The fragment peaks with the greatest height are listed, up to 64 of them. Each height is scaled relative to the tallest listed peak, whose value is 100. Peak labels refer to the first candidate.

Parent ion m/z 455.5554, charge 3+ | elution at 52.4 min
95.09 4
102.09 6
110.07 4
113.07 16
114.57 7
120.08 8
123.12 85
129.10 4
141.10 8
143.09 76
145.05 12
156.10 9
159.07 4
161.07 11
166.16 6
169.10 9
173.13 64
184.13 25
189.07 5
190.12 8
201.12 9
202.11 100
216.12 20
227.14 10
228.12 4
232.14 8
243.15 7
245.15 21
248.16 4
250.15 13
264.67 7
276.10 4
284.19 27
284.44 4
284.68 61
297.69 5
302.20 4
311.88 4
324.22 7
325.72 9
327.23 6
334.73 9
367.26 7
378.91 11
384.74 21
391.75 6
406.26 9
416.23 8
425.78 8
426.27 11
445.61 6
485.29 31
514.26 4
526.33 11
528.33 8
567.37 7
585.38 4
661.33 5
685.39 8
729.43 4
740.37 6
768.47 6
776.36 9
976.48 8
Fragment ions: 248.16: y2+, 514.26: y4+, 661.33: y5+, 776.36: y6+, 976.48: y8+, 201.12: b2+, 129.10: y1-H2O+, 173.13: a2+, 110.07: imm. H, 120.08: imm. F
Call: SLGMSLDFHETK [probable]
Monoisotopic mass: 1363.6442 Da | Error: +0.1 ppm | Bonds covered: 6 of 11 | Protein: Small heat shock protein heat shock protein 20 (HSP20, D7FUU6) | Location: 62-73 | Order not shown by the fragments: S1-L2, G3-M4, S5-L6, H9-E10, T11-K12

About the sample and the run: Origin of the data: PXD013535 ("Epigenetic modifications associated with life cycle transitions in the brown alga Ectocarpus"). Species: Ectocarpus siliculosus. Conditions of this sample: strain: Ec32; material: histones from isolated nuclei; extract: acid-extracted histones, SDS-PAGE gel band, protease digest. Proteins were proteolysed with trypsin. Recorded with HCD fragmentation (instrument: Q Exactive HF-X).